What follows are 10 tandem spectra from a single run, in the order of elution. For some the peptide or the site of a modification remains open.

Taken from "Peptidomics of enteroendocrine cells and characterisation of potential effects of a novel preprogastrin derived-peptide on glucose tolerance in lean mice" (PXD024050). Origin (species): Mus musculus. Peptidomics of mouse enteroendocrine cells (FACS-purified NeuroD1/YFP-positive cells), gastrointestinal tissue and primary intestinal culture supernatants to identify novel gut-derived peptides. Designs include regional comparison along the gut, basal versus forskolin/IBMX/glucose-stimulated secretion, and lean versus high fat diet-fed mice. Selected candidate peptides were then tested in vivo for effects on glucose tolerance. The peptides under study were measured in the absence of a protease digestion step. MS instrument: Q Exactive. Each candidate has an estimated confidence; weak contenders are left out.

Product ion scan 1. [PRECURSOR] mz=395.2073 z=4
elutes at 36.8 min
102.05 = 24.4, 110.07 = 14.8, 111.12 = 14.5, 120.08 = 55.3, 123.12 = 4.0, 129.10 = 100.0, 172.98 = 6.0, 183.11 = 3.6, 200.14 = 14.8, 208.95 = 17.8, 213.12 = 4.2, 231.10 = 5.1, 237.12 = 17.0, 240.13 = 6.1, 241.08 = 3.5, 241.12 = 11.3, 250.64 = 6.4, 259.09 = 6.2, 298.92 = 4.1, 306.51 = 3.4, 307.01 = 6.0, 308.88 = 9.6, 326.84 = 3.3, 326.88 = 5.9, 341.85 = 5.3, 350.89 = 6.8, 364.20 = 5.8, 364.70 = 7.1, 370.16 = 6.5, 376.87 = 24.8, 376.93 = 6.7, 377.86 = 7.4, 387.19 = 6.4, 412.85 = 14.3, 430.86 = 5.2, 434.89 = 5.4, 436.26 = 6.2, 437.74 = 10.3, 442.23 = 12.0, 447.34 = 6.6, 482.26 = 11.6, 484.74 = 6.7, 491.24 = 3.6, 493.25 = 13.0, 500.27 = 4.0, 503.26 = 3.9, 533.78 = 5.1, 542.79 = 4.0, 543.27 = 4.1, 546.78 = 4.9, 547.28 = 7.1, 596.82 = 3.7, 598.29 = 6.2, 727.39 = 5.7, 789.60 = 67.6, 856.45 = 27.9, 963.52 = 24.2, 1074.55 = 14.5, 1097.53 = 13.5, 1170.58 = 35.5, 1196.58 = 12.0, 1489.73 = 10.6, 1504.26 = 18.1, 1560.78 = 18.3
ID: KEEVEFRSHAKFA
Certainty: very strong
Peak assignments: 237.12 y2, 183.11 y3^2, 436.26 y4, 963.52 y8, 482.26 y8^2, 546.78 y9^2, 387.19 b3, 1074.55 y9-H2O, 240.13 b2-H2O, 241.12 b2-NH3, 370.16 b3-NH3, 1196.58 b10-NH3, 598.29 b10-H2O^2, 102.05 immonium E, 110.07 immonium H, 120.08 immonium F

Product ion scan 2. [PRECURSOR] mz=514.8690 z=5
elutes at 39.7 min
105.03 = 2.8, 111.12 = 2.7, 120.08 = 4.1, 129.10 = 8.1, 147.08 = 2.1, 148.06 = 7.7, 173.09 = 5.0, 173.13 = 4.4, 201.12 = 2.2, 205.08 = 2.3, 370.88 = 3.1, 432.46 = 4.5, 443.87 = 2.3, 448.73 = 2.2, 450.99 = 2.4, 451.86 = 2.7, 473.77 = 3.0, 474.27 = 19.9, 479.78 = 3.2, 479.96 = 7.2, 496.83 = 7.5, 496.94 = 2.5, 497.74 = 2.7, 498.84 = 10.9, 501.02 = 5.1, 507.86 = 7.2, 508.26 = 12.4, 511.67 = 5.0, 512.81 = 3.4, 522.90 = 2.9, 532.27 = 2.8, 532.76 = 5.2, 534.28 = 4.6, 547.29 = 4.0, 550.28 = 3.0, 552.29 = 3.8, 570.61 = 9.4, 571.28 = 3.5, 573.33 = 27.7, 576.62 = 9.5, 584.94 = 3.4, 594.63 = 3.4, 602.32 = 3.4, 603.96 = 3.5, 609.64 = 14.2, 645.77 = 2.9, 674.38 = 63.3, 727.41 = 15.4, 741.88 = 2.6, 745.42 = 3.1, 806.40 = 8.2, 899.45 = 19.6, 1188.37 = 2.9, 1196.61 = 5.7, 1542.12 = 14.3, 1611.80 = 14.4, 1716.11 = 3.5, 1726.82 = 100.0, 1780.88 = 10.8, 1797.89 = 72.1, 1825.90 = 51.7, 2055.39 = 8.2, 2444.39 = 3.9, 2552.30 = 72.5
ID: SEERRPSPKESKEADVATVRLGE
Certainty: strong
Peak assignments: 148.06 y1, 205.08 y2, 474.27 y4, 573.33 y5, 674.38 y6, 745.42 y7, 534.28 b9^2, 1196.61 b10, 1611.80 b14, 806.40 b14^2, 1726.82 b15, 1825.90 b16, 727.41 y7-H2O, 173.09 int(AT), 173.13 int(TV-CO), 201.12 int(TV)

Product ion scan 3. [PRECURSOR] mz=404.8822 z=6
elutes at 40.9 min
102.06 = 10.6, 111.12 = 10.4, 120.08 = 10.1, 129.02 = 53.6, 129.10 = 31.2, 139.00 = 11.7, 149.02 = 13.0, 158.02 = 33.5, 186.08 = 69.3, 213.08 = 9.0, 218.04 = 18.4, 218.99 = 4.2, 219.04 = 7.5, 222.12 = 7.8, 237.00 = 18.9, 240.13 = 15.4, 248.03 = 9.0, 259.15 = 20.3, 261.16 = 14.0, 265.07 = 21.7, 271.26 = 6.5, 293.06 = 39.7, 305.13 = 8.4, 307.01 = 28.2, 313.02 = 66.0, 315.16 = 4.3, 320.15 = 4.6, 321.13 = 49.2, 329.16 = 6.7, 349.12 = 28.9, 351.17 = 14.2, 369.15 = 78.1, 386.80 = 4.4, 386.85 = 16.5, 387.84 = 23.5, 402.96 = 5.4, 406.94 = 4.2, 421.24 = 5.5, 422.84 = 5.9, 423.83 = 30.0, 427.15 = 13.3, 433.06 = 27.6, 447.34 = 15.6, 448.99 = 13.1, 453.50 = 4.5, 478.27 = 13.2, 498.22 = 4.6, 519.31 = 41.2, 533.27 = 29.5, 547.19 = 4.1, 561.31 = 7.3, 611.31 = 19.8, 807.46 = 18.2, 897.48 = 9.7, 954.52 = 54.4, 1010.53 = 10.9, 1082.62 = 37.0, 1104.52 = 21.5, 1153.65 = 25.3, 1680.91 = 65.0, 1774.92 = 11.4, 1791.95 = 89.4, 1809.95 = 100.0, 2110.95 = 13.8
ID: EKEEVEFRSHAKFAGPRPRGP
Certainty: strong
Peak assignments: 807.46 y8, 954.52 y9, 1082.62 y10, 1153.65 y11, 1680.91 y15, 1809.95 y16, 1791.95 y16-H2O, 1010.53 y18-H2O^2, 240.13 b2-H2O, 498.22 b4-H2O, 102.06 a1, 120.08 immonium F

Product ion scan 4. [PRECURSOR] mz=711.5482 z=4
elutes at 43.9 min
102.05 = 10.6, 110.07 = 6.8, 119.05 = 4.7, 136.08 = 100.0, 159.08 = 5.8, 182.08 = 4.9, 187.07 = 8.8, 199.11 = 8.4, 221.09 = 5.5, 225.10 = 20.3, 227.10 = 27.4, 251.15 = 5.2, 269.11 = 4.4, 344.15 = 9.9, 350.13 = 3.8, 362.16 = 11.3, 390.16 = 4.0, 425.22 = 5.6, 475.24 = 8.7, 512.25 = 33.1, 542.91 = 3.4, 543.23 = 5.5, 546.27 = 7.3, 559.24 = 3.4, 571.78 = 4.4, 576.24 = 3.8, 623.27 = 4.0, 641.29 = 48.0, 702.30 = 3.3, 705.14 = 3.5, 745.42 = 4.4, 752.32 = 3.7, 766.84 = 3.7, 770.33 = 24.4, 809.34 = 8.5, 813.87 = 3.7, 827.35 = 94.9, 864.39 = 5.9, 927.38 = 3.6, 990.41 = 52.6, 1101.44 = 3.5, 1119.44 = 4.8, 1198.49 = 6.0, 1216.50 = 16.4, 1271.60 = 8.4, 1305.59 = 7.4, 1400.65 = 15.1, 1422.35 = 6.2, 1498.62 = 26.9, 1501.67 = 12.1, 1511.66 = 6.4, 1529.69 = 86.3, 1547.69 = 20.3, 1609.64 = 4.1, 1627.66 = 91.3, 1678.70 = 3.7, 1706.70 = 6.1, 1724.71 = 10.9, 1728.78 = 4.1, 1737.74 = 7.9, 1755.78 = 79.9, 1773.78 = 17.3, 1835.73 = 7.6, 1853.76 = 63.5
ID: EEALC[Carbamidomethyl]STQAC[Carbamidomethyl]PEGWSLWSEWGVC[Carbamidomethyl]T
Certainty: very weak
Peak assignments: 1853.76 y15, 990.41 b9, 1706.70 b15, 1835.73 y15-H2O, 102.05 a1

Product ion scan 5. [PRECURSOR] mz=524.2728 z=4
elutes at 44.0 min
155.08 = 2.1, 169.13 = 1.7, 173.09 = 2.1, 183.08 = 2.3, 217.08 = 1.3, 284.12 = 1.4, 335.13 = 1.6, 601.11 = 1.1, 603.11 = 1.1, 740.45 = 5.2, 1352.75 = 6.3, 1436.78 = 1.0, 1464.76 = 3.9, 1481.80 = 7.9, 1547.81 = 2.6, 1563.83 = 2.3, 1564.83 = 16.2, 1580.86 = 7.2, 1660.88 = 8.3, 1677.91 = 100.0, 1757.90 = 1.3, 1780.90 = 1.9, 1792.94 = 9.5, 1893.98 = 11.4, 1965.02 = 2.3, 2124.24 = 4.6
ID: EATDPVEQRAQEAPRRQL
Certainty: strong
Peak assignments: 740.45 y6, 1352.75 y11, 1481.80 y12, 1580.86 y13, 1677.91 y14, 1792.94 y15, 1893.98 y16, 1965.02 y17, 1464.76 y12-NH3, 1563.83 y13-NH3, 1660.88 y14-NH3, 183.08 b2-H2O, 284.12 b3-H2O, 173.09 a2, 217.08 int(TD)

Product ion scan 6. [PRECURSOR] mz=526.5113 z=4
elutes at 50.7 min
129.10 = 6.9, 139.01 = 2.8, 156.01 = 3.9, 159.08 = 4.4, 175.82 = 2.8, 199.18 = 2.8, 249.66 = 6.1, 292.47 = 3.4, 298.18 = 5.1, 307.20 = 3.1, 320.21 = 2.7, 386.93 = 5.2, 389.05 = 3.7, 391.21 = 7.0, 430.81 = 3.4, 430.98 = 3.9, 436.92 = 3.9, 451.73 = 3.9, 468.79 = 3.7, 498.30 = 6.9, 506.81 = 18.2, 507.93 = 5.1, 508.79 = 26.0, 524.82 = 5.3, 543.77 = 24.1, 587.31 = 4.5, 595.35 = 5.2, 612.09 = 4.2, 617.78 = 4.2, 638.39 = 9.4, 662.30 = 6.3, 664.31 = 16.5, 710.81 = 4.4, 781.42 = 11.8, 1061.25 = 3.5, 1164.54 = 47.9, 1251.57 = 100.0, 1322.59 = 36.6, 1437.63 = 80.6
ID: LLRDPADASGTRWASSRED
Certainty: strong
Peak assignments: 1164.54 y10, 1251.57 y11, 1322.59 y12, 1437.63 y13, 498.30 b4, 249.66 b4^2, 595.35 b5, 298.18 b5^2, 781.42 b7, 391.21 b7^2, 617.78 y11-NH3^2, 710.81 y13-NH3^2, 199.18 a2, 159.08 int(AS)

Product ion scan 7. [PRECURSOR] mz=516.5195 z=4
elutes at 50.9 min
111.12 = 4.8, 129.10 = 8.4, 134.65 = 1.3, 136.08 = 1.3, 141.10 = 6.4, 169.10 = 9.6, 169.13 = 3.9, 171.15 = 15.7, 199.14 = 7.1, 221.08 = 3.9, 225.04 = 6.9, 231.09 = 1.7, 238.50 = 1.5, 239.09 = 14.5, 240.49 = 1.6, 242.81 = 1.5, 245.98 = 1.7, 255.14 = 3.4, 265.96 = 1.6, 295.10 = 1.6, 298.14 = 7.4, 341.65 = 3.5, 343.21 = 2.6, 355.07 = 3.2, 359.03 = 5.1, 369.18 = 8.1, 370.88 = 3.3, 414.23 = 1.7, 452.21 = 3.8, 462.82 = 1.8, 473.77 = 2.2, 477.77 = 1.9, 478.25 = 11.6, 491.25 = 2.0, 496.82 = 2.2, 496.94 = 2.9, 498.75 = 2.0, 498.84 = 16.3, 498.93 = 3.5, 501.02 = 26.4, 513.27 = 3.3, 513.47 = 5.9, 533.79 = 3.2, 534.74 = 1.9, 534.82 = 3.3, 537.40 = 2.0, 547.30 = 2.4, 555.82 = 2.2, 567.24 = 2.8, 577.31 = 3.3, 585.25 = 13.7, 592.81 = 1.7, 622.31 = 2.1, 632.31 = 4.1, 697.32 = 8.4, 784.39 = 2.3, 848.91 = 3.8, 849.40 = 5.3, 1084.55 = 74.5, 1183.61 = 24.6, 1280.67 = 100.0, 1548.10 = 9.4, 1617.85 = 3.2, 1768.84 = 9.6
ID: VVPAEATDPVEQRAQEAPR
Certainty: very strong
Peak assignments: 343.21 y3, 414.23 y7^2, 478.25 y8^2, 1084.55 y9, 1183.61 y10, 1280.67 y11, 784.39 y14^2, 848.91 y15^2, 622.31 y17^3, 199.14 b2, 255.14 y2-NH3, 171.15 a2, 141.10 int(PA-CO), 169.10 int(PA), 298.14 int(PAE), 369.18 int(PAEA), 513.27 int(VEQR), 585.25 int(PAEATD)

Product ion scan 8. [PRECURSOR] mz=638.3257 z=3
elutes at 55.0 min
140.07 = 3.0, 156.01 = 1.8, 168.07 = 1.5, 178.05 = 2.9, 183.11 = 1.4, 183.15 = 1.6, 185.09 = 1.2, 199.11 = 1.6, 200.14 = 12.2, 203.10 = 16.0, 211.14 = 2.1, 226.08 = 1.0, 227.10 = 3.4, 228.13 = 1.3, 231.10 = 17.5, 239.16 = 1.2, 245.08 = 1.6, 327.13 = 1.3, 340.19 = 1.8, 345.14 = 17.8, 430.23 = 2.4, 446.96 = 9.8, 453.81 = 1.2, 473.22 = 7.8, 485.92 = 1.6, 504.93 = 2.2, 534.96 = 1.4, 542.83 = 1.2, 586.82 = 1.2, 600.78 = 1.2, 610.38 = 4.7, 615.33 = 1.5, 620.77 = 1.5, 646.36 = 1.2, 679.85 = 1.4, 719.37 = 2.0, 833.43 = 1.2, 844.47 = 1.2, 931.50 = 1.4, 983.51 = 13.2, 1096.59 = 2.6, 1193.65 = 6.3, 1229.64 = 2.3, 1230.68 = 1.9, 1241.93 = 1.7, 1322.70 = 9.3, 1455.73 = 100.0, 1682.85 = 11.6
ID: TENIPENSLARSKPLED
Certainty: strong
Peak assignments: 473.22 y4, 844.47 y7, 1229.64 y11, 615.33 y11^2, 679.85 y12^2, 1455.73 y13, 1682.85 y15, 231.10 b2, 345.14 b3, 245.08 y2-H2O, 719.37 y13-H2O^2, 833.43 y15-NH3^2, 327.13 b3-H2O, 203.10 a2, 183.15 int(IP-CO), 199.11 int(PE-CO), 200.14 int(NI-CO), 211.14 int(IP), 227.10 int(PE), 228.13 int(NI), 340.19 int(IPE)

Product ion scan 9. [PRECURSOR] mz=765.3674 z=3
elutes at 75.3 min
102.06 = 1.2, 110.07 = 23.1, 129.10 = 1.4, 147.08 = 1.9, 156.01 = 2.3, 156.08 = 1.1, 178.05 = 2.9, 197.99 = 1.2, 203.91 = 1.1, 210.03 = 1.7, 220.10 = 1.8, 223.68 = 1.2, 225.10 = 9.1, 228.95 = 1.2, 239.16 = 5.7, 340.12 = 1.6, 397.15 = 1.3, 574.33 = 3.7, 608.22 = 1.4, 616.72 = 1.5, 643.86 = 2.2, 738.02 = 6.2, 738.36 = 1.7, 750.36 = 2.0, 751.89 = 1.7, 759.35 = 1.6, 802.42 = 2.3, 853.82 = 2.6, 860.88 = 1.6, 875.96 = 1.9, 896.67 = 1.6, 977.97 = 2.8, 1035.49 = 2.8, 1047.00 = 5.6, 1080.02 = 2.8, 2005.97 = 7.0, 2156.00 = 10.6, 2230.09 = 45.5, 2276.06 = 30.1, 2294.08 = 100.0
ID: HSDGM[Oxidation]FTSELSRLQDSARLQ
Certainty: strong
Peak assignments: 147.08 y1, 574.33 y5, 643.86 y11^2, 751.89 y13^2, 802.42 y14^2, 875.96 y15^2, 977.97 y17^2, 1035.49 y18^2, 225.10 b2, 340.12 b3, 397.15 b4, 860.88 b15^2, 2005.97 y18-CH4SO, 759.35 p-H2O^3, 2294.08 p, 102.06 immonium E, 110.07 immonium H

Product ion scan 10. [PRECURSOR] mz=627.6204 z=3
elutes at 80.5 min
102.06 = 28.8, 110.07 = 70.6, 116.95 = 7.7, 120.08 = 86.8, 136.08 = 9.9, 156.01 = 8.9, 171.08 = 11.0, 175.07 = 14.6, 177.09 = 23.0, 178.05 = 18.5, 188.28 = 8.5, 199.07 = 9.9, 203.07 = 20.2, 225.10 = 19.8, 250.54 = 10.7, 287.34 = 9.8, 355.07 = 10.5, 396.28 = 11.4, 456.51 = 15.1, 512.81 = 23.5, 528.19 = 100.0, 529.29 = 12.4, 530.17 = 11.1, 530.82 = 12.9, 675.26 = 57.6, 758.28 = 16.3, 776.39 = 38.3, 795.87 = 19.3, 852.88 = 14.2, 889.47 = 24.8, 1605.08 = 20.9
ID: HSDGMFTSELSRLQDSA
Certainty: strong
Peak assignments: 177.09 y2, 776.39 y7, 889.47 y8, 225.10 b2, 528.19 b5, 675.26 b6, 852.88 b15^2, 175.07 int(SD-CO), 203.07 int(SD), 102.06 immonium E, 110.07 immonium H, 120.08 immonium F